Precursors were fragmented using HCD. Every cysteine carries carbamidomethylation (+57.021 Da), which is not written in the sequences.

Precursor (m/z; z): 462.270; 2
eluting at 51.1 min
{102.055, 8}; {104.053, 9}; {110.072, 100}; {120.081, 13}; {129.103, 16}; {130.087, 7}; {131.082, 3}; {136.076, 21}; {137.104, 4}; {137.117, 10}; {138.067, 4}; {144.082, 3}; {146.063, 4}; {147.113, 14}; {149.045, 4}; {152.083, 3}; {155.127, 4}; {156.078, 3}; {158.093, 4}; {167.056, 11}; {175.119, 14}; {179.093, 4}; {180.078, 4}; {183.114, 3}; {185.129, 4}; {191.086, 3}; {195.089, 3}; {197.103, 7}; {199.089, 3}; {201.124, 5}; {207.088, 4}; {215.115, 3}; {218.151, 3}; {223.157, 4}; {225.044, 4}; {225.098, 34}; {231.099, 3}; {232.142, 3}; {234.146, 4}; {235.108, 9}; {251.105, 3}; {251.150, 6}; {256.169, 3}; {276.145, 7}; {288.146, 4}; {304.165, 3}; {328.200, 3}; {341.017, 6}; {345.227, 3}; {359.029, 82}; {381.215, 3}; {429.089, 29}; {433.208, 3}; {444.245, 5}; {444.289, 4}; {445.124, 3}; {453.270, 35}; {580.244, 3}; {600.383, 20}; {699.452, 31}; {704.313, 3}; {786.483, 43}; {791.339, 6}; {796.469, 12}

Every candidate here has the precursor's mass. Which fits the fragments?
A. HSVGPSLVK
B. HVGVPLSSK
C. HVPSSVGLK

A, HSVGPSLVK. For the b and y ions, the match counts are 5 for A, 3 for B and 3 for C.

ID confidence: 0.95
Peak labels: 110.072 is imm(H), 129.103 is y1-H2O, 130.087 is y1-NH3, 147.113 is y1, 197.103 is a2, 207.088 is b2-H2O, 225.098 is b2, 453.270 is p-H2O(2+), 600.383 is y6, 699.452 is y7, 786.483 is y8